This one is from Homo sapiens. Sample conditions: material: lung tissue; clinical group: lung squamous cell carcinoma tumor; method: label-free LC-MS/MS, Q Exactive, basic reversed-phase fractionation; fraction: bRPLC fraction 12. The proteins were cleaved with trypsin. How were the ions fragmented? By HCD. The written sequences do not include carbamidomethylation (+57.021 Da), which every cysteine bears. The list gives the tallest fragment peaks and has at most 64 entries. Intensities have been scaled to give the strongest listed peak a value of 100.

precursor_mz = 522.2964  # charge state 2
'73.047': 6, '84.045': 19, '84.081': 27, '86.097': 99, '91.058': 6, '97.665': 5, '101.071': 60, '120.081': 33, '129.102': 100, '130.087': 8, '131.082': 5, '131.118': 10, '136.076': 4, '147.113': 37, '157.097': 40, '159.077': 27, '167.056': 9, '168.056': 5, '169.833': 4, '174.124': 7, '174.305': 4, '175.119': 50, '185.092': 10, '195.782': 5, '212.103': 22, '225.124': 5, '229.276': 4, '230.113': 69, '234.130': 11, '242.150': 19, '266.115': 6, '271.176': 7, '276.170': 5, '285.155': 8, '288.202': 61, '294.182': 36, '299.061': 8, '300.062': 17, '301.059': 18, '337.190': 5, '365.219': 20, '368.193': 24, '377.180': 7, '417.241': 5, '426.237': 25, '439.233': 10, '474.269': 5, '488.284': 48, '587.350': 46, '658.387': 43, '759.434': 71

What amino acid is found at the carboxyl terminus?
Arginine, symbol R.

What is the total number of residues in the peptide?
It has 9 residues.

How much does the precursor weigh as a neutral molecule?
1042.578 Da [(m/z − 1.00728) × 2].

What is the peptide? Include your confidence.
1) [Carbamyl]-LQTAVAELR (prob. 99%)

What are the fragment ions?
175.119 y1, 288.202 y2, 417.241 y3, 488.284 y4, 587.350 y5, 294.182 y5(2+), 658.387 y6, 759.434 y7, 157.097 b1, 285.155 b2, 271.176 y2-NH3, 368.193 b3-H2O, 439.233 b4-H2O, 129.102 a1, 212.103 int(QT-H2O), 230.113 int(QT), 242.150 int(AVA), 84.045 immonium E-H2O, 86.097 immonium L/I, 101.071 immonium Q

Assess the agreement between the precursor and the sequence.
A theoretical m/z of 522.2958 puts the error at +1.1 ppm.